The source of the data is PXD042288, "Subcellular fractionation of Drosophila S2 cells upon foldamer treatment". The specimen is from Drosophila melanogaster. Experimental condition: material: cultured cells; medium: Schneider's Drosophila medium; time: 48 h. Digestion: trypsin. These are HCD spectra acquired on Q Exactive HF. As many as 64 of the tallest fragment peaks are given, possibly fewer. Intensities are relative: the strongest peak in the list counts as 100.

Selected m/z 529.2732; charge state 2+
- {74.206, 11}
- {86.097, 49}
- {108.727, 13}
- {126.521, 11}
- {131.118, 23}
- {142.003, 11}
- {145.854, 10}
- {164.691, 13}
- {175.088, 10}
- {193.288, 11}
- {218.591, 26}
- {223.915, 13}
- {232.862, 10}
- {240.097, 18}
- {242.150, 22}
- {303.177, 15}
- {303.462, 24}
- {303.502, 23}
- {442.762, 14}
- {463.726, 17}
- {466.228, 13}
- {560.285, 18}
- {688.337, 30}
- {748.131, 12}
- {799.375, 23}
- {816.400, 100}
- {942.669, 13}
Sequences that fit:
- LQQQQEQR (98%)
Modifications: none | Formula: C42H72N16O16 | Calculated monoisotopic mass: 1056.5312 Da | Precursor mass error: +0.6 ppm | Bonds covered: 4 of 7 | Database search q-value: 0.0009 | Protein match: Cysteine--tRNA ligase, cytoplasmic (CysRS, Q7KN90) | Position in protein: 723-730 | Neutral mass: 1056.532 Da | Residues the ladder does not order: L1-Q2, Q5-E6, Q7-R8
Fragment ions:
- {74.206, 11} ?
- {86.097, 49} L/I immonium
- {108.727, 13} ?
- {126.521, 11} ?
- {131.118, 23} ?
- {142.003, 11} ?
- {145.854, 10} ?
- {164.691, 13} ?
- {175.088, 10} ?
- {193.288, 11} ?
- {218.591, 26} ?
- {223.915, 13} ?
- {232.862, 10} ?
- {240.097, 18} ?
- {242.150, 22} b2
- {303.177, 15} y2
- {303.462, 24} ?
- {303.502, 23} ?
- {442.762, 14} ?
- {463.726, 17} y7-H2O++
- {466.228, 13} ?
- {560.285, 18} y4
- {688.337, 30} y5
- {748.131, 12} ?
- {799.375, 23} y6-NH3
- {816.400, 100} y6
- {942.669, 13} ?